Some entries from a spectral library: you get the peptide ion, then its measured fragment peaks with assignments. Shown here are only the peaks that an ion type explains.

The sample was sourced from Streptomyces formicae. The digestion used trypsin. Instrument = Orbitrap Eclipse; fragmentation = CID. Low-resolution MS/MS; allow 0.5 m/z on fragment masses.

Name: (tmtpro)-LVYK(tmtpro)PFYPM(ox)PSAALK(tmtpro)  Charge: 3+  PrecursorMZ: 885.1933
mz:418.29 | h:17 | id:b1
mz:451.33 | h:22 | id:y1
mz:517.42 | h:15 | id:b2
mz:556.86 | h:42 | id:b4^2
mz:564.44 | h:18 | id:y2
mz:567.84 | h:16 | id:y8^2
mz:635.54 | h:18 | id:y3
mz:706.47 | h:10 | id:y4
mz:760.46 | h:100 | id:b7^2
mz:890.56 | h:40 | id:y6
mz:891.56 | h:23 | id:y6+i
mz:1037.58 | h:10 | id:y7
mz:1112.78 | h:21 | id:b4
mz:1113.73 | h:15 | id:b4+i
mz:1134.67 | h:63 | id:y8
mz:1135.64 | h:52 | id:y8+i
mz:1519.97 | h:24 | id:b7
mz:1541.84 | h:15 | id:y11
Est. probability: 0.99

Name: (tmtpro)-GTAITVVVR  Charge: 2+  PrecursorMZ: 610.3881
mz:175.00 | h:8 | id:y1
mz:257.05 | h:10 | id:y2-NH3
mz:274.09 | h:9 | id:y2
mz:356.20 | h:13 | id:y3-NH3
mz:362.21 | h:16 | id:b1
mz:373.18 | h:4 | id:y3
mz:463.26 | h:16 | id:b2
mz:472.25 | h:6 | id:y4
mz:534.27 | h:17 | id:b3
mz:573.37 | h:10 | id:y5
mz:601.32 | h:78 | id:prec-H2O^2
mz:647.37 | h:18 | id:b4
mz:686.36 | h:15 | id:y6
mz:730.47 | h:28 | id:b5-H2O
mz:748.45 | h:33 | id:b5
mz:757.45 | h:25 | id:y7
mz:829.51 | h:21 | id:b6-H2O
mz:847.57 | h:52 | id:b6
mz:858.56 | h:23 | id:y8
mz:859.48 | h:7 | id:y8+i
mz:946.55 | h:75 | id:b7
mz:1045.66 | h:100 | id:b8
mz:1046.60 | h:13 | id:b8+i
Est. probability: 0.99

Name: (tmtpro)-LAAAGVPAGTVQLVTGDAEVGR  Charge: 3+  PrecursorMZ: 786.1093
mz:232.13 | h:18 | id:y2
mz:331.14 | h:18 | id:y3
mz:418.27 | h:11 | id:b1
mz:460.20 | h:18 | id:y4
mz:489.34 | h:9 | id:b2
mz:531.23 | h:9 | id:y5
mz:597.88 | h:28 | id:b11-H2O^2
mz:631.40 | h:14 | id:b4
mz:646.31 | h:18 | id:y6
mz:670.82 | h:11 | id:b12^2
mz:688.43 | h:52 | id:b5
mz:689.45 | h:17 | id:b5+i
mz:703.37 | h:68 | id:y7
mz:704.34 | h:33 | id:y7+i
mz:727.41 | h:63 | id:b13^2
mz:759.58 | h:30 | id:a6
mz:804.40 | h:42 | id:y8
mz:805.26 | h:11 | id:y8+i
mz:827.94 | h:45 | id:b15^2
mz:847.50 | h:17 | id:b16-H2O^2 or b16-NH3^2
mz:903.49 | h:27 | id:y9
mz:904.40 | h:15 | id:y9+i
mz:949.46 | h:19 | id:b18^2
mz:1014.02 | h:30 | id:b19^2
mz:1016.53 | h:10 | id:y10
mz:1063.58 | h:100 | id:b20^2
mz:1144.63 | h:20 | id:y11
mz:1145.58 | h:18 | id:y11+i
Est. probability: 0.99